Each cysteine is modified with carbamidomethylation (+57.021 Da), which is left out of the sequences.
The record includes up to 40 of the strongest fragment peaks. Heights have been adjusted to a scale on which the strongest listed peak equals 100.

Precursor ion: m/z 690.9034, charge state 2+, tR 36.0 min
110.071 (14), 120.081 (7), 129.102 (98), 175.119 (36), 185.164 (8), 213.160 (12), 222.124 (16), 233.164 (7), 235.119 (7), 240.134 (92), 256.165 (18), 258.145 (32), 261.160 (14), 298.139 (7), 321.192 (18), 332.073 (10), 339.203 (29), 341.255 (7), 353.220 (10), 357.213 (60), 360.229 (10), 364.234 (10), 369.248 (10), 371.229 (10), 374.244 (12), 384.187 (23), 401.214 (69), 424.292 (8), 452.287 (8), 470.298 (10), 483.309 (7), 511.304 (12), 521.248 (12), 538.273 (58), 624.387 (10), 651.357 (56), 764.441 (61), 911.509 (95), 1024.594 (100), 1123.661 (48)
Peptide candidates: {"EKVLFLLHPER": "secure, 99%"}
PTMs: none; Calculated mass: 1379.7925 Da; Precursor mass error: -0.2 ppm; Intensity explained: 80%; Bonds covered: 8 of 10; Neutral mass: 1379.792 Da; Residues whose order the peaks leave open: E1-K2, P9-E10
Fragment annotation:
110.071 14 H immonium
120.081 7 F immonium
129.102 98 ?
175.119 36 y1
185.164 8 internal VL-CO
213.160 12 internal VL
222.124 16 ?
233.164 7 internal LF-CO
235.119 7 internal HP
240.134 92 b2-H2O
256.165 18 ?
258.145 32 b2
261.160 14 internal LF
298.139 7 ?
321.192 18 ?
332.073 10 ?
339.203 29 b3-H2O
341.255 7 internal KVL
353.220 10 ?
357.213 60 b3
360.229 10 internal VLF
364.234 10 internal LLH
369.248 10 ?
371.229 10 ?
374.244 12 internal LFL
384.187 23 y3-NH3
401.214 69 y3
424.292 8 ?
452.287 8 b4-H2O
470.298 10 b4
483.309 7 ?
511.304 12 internal FLLH
521.248 12 y4-NH3
538.273 58 y4
624.387 10 ?
651.357 56 y5
764.441 61 y6
911.509 95 y7
1024.594 100 y8
1123.661 48 y9

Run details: Sample details: run type: standard. Peptide fragmentation: HCD. The sample consists of synthetic peptides.